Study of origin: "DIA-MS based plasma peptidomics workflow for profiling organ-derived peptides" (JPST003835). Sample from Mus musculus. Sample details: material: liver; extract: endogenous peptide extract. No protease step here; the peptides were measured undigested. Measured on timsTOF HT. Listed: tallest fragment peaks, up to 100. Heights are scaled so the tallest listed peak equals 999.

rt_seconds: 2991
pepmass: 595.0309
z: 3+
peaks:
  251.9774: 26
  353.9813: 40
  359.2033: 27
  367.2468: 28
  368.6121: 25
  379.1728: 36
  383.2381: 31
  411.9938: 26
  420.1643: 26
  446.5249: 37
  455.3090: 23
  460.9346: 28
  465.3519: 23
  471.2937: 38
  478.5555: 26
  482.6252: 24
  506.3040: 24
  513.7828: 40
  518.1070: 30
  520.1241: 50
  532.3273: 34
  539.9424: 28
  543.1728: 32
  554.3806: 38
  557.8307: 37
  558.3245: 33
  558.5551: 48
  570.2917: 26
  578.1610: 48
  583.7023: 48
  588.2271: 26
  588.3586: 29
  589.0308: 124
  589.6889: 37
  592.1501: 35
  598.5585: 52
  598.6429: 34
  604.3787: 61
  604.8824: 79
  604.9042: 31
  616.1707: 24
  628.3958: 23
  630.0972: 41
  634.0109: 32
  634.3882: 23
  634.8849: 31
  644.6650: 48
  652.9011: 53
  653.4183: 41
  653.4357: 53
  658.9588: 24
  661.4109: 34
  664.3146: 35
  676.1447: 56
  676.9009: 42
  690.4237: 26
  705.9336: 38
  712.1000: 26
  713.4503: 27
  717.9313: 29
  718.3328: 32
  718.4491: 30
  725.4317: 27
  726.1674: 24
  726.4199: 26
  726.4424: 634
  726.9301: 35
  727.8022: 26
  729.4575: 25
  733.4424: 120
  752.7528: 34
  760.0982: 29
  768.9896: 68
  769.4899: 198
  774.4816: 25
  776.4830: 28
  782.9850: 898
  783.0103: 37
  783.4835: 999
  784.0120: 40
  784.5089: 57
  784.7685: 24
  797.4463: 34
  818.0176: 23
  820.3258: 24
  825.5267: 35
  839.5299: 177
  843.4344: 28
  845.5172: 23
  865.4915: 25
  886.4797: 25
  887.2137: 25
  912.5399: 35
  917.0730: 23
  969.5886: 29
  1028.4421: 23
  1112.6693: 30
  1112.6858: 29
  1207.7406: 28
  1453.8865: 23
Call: KNIVVVEGVRIPFLLS
Posterior probability: 0.90
Share of listed intensity explained: 53%
Bond coverage: 7 of 15
Neutral mass: 1782.071 Da
Interpreted peaks:
845.5172,y7
653.4357,b6
1207.7406,b11
604.3787,b11^2
652.9011,b12^2
726.4424,b13^2
782.9850,b14^2
839.5299,b15^2
558.3245,y5-18
705.9336,y13-17^2
717.9313,b13-17^2
774.4816,b14-17^2
589.0308,prec-18^3
367.2468,RIP internal
471.2937,IPFL internal
604.8824,b11^2 M+1
783.4835,b14^2 M+1